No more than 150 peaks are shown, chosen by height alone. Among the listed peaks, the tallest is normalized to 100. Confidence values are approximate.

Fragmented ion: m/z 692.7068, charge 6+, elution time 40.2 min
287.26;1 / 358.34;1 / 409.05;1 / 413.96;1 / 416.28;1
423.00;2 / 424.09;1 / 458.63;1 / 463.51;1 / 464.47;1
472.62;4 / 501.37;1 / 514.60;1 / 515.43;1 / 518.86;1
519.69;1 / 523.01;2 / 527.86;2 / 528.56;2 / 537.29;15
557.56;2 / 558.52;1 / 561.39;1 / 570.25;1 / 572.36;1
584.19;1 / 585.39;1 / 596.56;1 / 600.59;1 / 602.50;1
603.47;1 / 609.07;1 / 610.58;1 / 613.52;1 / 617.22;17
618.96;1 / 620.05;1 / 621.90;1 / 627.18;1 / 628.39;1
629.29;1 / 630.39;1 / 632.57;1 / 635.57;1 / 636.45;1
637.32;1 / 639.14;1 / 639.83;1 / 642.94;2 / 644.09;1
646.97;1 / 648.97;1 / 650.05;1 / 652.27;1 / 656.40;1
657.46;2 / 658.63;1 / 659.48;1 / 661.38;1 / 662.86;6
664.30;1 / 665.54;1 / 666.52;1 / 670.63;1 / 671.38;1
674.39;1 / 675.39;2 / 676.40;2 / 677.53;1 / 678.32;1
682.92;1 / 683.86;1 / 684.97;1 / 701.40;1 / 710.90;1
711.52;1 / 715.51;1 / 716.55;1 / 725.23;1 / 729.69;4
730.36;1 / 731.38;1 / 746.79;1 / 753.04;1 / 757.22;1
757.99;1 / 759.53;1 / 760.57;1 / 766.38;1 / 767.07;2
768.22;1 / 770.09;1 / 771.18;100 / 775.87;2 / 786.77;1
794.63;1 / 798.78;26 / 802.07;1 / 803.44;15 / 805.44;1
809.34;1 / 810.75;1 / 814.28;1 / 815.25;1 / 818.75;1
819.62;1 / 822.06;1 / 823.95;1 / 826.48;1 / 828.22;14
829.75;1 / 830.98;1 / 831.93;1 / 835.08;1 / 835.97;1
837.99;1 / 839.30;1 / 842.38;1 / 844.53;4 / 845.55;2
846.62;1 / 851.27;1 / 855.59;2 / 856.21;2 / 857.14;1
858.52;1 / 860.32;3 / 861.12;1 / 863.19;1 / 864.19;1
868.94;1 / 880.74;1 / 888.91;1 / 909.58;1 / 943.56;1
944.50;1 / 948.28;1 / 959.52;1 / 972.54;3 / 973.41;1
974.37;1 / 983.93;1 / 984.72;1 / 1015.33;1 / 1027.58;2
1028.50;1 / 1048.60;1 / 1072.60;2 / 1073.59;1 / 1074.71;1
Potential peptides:
1. TGKTITLEVEPSDTIENVKAKIQDKEGIPPDQQRLIF, 90%
Modified residues: none
Molecular formula: C183H304N48O61
Monoisotopic mass: 4150.2162 Da
Mass error: -4.6 ppm
Bond coverage: 5 of 36
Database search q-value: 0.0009
Interpreted peaks: 771.18 (y13++), 828.22 (y14++), 844.53 (b8), 423.00 (b8++), 472.62 (b9++), 1072.60 (b10), 537.29 (b10++), 845.55 (b8 isotope), 1073.59 (b10 isotope)

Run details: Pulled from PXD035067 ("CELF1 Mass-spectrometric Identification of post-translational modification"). The sample material stems from Homo sapiens. Recorded for this sample: strain: MCF-10A; material: cells, GFP-CELF1 immunoprecipitate gel band; genotype: overexpression of GFP-tagged wild-type CELF1; extract: chymotrypsin digest. For digestion, chymotrypsin was used. Mass spectrometer Orbitrap Fusion Lumos, fragmentation CID. Fragment tolerance: 0.5 m/z.